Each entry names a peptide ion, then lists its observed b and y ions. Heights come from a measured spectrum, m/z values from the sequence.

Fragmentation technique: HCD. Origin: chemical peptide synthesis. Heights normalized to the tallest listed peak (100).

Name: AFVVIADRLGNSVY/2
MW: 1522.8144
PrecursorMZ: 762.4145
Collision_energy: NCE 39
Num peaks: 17
182.081 12 y1
219.113 100 b2
281.150 3 y2
318.181 61 b3
417.250 11 b4
530.334 2 b5
808.431 14 y7
872.499 6 b8
923.458 9 y8
985.583 1 b9
994.495 27 y9
1042.604 3 b10
1107.579 25 y10
1156.647 3 b11
1206.648 19 y11
1243.679 3 b12
1305.716 4 y12

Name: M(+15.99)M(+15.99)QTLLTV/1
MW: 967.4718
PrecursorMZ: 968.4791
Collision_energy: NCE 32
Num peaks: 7
219.134 4 y2
295.078 100 b2
423.137 61 b3
524.184 93 b4
637.268 42 b5
750.352 18 b6
851.400 5 b7

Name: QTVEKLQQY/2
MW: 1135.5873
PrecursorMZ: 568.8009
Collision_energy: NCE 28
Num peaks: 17
182.081 100 y1
230.114 32 b2
310.140 37 y2
329.182 3 b3
414.235 9 b7^2
438.198 12 y3
454.248 4 y7^2
458.225 4 b4
478.264 16 b8^2
551.282 73 y4
586.320 4 b5
679.377 38 y5
699.404 13 b6
808.420 45 y6
827.462 16 b7
907.488 61 y7
1008.536 14 y8

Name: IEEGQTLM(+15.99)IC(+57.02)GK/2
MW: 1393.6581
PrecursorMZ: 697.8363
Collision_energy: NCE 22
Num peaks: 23
147.113 3 y1
204.134 29 y2
243.134 100 b2
364.165 48 y3
372.177 35 b3
429.198 6 b4
477.249 32 y4
512.252 6 y9^2
557.257 19 b5
576.773 55 y10^2
624.284 48 y5
641.294 29 y11^2
658.304 16 b6
737.368 39 y6
771.388 13 b7
838.416 71 y7
918.424 13 b8
966.475 16 y8
1023.496 61 y9
1031.508 16 b9
1152.539 84 y10
1191.538 10 b10
1281.581 10 y11

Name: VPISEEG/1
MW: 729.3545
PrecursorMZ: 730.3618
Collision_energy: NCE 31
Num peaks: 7
197.128 100 b2
310.213 40 b3
397.245 40 b4
421.157 19 y4
526.287 33 b5
631.293 80 y6
655.330 22 b6

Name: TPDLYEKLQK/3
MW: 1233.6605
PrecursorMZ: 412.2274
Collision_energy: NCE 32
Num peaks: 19
147.113 50 y1
194.631 1 y3^2
199.108 16 b2
258.679 7 y4^2
275.171 28 y2
314.135 21 b3
388.255 62 y3
404.732 37 y6^2
427.219 16 b4
461.274 25 y7^2
516.350 51 y4
518.787 57 y8^2
567.314 50 y9^2
590.282 11 b5
645.393 62 y5
719.325 3 b6
808.456 100 y6
921.540 37 y7
1036.567 43 y8

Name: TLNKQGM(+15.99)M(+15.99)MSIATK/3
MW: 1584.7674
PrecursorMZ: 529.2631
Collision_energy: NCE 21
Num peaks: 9
215.139 15 b2
399.198 1 y7^2
519.314 2 y5
565.256 1 y10^2
629.304 5 y11^2
650.354 2 y6
686.325 100 y12^2
742.867 4 y13^2
797.390 2 y7

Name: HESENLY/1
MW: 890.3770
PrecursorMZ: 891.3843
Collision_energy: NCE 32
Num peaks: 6
267.109 100 b2
295.165 3 y2
354.141 16 b3
483.183 22 b4
597.226 41 b5
710.310 46 b6

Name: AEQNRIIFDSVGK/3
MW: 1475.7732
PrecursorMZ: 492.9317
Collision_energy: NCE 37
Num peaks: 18
147.113 33 y1
201.087 33 b2
204.134 100 y2
300.148 17 b5^2
303.203 16 y3
329.146 4 b3
390.235 37 y4
505.262 19 y5
517.803 2 y9^2
574.825 10 y10^2
599.290 49 b5
638.854 22 y11^2
652.330 39 y6
703.375 8 y12^2
712.374 22 b6
765.414 10 y7
825.458 5 b7
1148.642 3 y10